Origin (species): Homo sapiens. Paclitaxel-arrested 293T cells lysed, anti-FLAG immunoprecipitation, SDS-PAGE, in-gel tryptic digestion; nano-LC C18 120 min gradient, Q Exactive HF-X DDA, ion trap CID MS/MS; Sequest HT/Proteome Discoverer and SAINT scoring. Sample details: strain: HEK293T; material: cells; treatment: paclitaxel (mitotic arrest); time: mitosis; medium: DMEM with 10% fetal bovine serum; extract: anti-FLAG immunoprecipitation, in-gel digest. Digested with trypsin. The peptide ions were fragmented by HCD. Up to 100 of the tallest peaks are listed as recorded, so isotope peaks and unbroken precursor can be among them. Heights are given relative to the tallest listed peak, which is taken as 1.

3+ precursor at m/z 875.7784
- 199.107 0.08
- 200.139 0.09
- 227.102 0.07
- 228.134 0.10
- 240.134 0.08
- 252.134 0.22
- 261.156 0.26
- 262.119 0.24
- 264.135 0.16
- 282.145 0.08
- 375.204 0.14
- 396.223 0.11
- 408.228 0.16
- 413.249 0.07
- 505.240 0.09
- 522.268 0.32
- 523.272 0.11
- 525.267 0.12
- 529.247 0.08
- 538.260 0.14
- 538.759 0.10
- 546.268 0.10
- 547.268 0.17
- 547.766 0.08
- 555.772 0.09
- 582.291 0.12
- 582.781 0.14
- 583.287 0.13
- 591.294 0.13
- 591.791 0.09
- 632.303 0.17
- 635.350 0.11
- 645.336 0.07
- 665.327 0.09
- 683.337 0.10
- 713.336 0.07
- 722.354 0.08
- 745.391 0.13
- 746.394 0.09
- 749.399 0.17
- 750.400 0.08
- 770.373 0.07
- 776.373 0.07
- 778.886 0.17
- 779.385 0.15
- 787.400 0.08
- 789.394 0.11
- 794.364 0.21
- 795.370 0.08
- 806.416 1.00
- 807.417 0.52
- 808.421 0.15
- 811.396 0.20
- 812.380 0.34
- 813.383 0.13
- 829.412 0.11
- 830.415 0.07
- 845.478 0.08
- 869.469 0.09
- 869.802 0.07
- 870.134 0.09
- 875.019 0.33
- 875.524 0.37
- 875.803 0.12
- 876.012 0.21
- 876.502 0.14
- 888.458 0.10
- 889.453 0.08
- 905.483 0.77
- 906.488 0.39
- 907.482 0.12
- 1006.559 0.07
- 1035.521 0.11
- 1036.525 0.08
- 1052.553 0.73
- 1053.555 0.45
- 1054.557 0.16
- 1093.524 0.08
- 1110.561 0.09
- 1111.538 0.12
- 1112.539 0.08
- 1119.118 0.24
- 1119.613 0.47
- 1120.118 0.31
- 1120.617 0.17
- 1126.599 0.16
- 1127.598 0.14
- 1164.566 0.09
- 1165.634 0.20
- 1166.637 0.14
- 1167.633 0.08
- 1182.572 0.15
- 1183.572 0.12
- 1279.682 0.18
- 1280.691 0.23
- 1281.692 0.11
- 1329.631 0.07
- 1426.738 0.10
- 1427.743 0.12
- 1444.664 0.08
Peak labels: y(2) +NK at 261.156, y(3) +F at 408.228, y(4) +N at 522.268, y(5) +L at 635.350, y(6) +N at 749.399, y(6)²⁺ at 375.204, y(7) +G at 806.416, y(8) +V at 905.483, y(9) +F at 1052.553, y(10) +L at 1165.634, y(11) +N at 1279.682, y(12) +F at 1426.738, b(3) +QK[+57.0215]V at 413.249, b(7) at 829.412, b(14)²⁺ at 787.400, y(4)-NH3 at 505.240, y(7)-NH3 at 789.394, y(8)-NH3 at 888.458, y(9)-NH3 at 1035.521, b(3)-NH3 at 396.223, b(4)-NH3 at 525.267, b(5)-NH3 at 582.291, b(6)-NH3 at 683.337, b(7)-H2O at 811.396, b(7)-NH3 at 812.380, b(10)-H2O at 1110.561, b(10)-NH3 at 1111.538, b(10)-H2O²⁺ at 555.772, b(11)-NH3 at 1182.572, b(11)-H2O²⁺ at 591.294, b(12)-NH3 at 1329.631, b(12)-NH3²⁺ at 665.327, b(13)-NH3²⁺ at 722.354, b(14)-NH3²⁺ at 778.886, int PT at 199.107, int NL-CO at 200.139, int EP at 227.102, int NL at 228.134, int FN at 262.119, int PTTAFN at 632.303, y(4) isotope at 523.272, b(11)-H2O²⁺ isotope at 591.791, y(6) isotope at 750.400, b(14)-NH3²⁺ isotope at 779.385, y(7) isotope at 807.417, y(7) 2nd isotope at 808.421, b(7)-NH3 isotope at 813.383, b(7) isotope at 830.415, y(8)-NH3 isotope at 889.453, y(8) isotope at 906.488, y(9)-NH3 isotope at 1036.525, y(9) isotope at 1053.555, y(9) 2nd isotope at 1054.557, b(10)-NH3 isotope at 1112.539, y(10) isotope at 1166.637, y(10) 2nd isotope at 1167.633, b(11)-NH3 isotope at 1183.572, y(11) isotope at 1280.691, y(11) 2nd isotope at 1281.692, y(12) isotope at 1427.743
Peptide: QK[+57.0215]VEGTEPTTAFNLFVGNLNFNK (confidence 30%)
Observed mass: 2624.313 Da